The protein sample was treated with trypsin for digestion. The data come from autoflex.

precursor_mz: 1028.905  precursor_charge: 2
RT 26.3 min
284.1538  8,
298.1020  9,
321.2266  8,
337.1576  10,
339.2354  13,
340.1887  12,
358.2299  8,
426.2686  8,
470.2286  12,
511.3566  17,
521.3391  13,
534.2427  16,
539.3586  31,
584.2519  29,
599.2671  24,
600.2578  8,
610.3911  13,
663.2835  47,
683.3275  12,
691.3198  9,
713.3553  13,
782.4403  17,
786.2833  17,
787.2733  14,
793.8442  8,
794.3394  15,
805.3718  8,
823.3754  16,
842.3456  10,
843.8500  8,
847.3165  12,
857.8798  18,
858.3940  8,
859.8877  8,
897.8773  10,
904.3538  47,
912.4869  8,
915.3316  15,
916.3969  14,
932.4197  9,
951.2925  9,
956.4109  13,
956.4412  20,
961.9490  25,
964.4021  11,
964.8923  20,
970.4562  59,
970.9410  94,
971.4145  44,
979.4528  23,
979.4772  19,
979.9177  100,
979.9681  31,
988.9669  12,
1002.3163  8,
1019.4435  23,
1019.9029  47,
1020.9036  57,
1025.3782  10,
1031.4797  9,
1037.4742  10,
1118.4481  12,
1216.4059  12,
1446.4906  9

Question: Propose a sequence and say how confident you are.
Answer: EDKPEIEDVGS[Phospho]DEEEEK
Posterior probability: 99%

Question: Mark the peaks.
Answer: 340.1887 = int PEI | 470.2286 = b4 | 534.2427 = y4 | 584.2519 = int PEIED | 599.2671 = b5 | 663.2835 = y5 | 683.3275 = int PEIEDV | 793.8442 = y14-H3PO4(2+) | 794.3394 = y14-H3PO4(2+) M+1 | 823.3754 = b7-H2O | 842.3456 = b15-H3PO4(2+) | 847.3165 = y7-H3PO4 | 857.8798 = y15-H3PO4(2+) | 897.8773 = y15-H2O(2+) | 904.3538 = y8-H3PO4 | 956.4109 = b8 | 964.4021 = y16(2+) | 979.9177 = parent-H3PO4(2+) | 1002.3163 = y8 | 1019.9029 = parent-H2O(2+) | 1037.4742 = b9-H2O | 1118.4481 = y10-H3PO4 | 1216.4059 = y10

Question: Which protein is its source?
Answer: Heat shock protein HSP 90-alpha (HSP90AA1, P07900), residues 253 to 269.